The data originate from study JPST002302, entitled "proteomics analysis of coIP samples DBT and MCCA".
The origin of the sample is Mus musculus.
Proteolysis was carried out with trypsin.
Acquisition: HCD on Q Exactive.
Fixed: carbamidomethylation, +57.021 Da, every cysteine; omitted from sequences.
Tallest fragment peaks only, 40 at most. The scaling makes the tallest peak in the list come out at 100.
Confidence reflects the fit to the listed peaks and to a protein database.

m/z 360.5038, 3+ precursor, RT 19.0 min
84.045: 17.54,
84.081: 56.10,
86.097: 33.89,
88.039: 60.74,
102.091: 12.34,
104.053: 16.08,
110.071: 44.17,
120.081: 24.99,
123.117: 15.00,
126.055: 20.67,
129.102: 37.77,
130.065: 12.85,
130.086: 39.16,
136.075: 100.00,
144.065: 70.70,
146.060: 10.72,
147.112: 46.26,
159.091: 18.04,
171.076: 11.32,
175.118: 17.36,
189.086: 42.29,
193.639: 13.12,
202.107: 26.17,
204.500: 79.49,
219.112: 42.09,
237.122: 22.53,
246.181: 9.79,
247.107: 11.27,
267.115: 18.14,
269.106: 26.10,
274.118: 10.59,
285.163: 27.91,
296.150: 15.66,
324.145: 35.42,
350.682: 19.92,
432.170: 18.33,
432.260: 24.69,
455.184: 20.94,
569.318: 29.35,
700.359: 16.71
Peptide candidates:
- DTYMHWVK [99%]
Modified residues: none
Mass error: -1.0 ppm
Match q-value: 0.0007
Order taken from the database: D1-Y3
Explained peaks: 147.112 = y1; 246.181 = y2; 432.260 = y3; 569.318 = y4; 285.163 = y4++; 700.359 = y5; 350.682 = y5++; 129.102 = y1-H2O; 130.086 = y1-NH3; 88.039 = a1; 189.086 = a2; 269.106 = int(MH); 296.150 = int(HW-CO); 324.145 = int(HW); 432.170 = int(YMH); 455.184 = int(MHW); 84.081 = Imm-K-NH3; 104.053 = Imm-M; 110.071 = Imm-H; 136.075 = Imm-Y; 159.091 = Imm-W